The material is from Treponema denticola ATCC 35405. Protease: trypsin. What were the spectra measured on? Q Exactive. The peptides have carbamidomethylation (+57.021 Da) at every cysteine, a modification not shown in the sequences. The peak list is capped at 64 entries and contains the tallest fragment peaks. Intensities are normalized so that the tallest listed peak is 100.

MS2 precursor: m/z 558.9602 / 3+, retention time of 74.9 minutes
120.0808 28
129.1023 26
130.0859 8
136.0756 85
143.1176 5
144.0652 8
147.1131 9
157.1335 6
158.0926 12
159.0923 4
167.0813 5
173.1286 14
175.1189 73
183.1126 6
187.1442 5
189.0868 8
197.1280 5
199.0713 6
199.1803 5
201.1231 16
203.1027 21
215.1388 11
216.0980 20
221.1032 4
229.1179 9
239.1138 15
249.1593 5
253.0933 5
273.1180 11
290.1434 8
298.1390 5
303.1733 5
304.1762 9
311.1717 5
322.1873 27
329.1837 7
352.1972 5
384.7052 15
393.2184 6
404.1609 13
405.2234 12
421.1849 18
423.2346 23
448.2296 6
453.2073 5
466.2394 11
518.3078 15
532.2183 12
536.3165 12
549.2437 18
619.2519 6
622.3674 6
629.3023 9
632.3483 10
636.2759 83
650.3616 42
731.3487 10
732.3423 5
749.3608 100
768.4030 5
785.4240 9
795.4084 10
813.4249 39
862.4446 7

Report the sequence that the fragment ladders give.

For precursor m/z 558.9602 and charge 3+: neutral mass 1673.859 Da.

Stepping through the y ions from the C-terminus, beginning from water plus a proton (19.018):
y1 175.1189: +156.1011 = R
y2 290.1434: +115.0245 = D
y3 421.1849: +131.0415 = M
y4 549.2437: +128.0588 = Q
y5 636.2759: +87.0322 = S
y6 749.3608: +113.0849 = L/I
y7 862.4446: +113.0838 = L/I
MH+ minus the last y ion: 812.42 = an unresolved gap

With a proton (1.007) as the starting point, the b ladder from the N-terminus reads:
b 322.1873: +321.1800 = an unresolved gap
b 423.2346: +101.0473 = T
b 536.3165: +113.0819 = L/I
b 650.3616: +114.0451 = N
b 813.4249: +163.0633 = Y

What the steps support is <gap 321.1800>TLNYLLSQMDR; they leave the rest open. Each L may be isoleucine.

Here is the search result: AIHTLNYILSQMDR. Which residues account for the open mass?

AIH accounts for the 321.1800 gap (calc. 321.180).
The peptide's calculated mass is 1673.856 Da.

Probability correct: 0.99
Ions assigned:
ion	m/z
imm(Y)	136.0756
a2+	157.1335
y1-NH3+	158.0926
int(LS-CO)	173.1286
y1+	175.1189
int(LS-H2O)	183.1126
int(TL-CO)	187.1442
int(TL-H2O)	197.1280
int(LS)	201.1231
int(TL)	215.1388
int(SQ)	216.0980
int(HT-H2O)	221.1032
int(HT)	239.1138
y2-NH3+	273.1180
y2+	290.1434
b3-H2O+	304.1762
int(TLN-H2O)	311.1717
b3+	322.1873
int(TLN)	329.1837
int(IHT)	352.1972
y3-NH3+	404.1609
b4-H2O+	405.2234
y3+	421.1849
b4+	423.2346
int(HTLN)	466.2394
b5-H2O+	518.3078
y4-NH3+	532.2183
b5+	536.3165
y4+	549.2437
y5-NH3+	619.2519
a6+	622.3674
b6-H2O+	632.3483
y5+	636.2759
b6+	650.3616
y6-H2O+	731.3487
y6+	749.3608
b7-H2O+	795.4084
b7+	813.4249
y7+	862.4446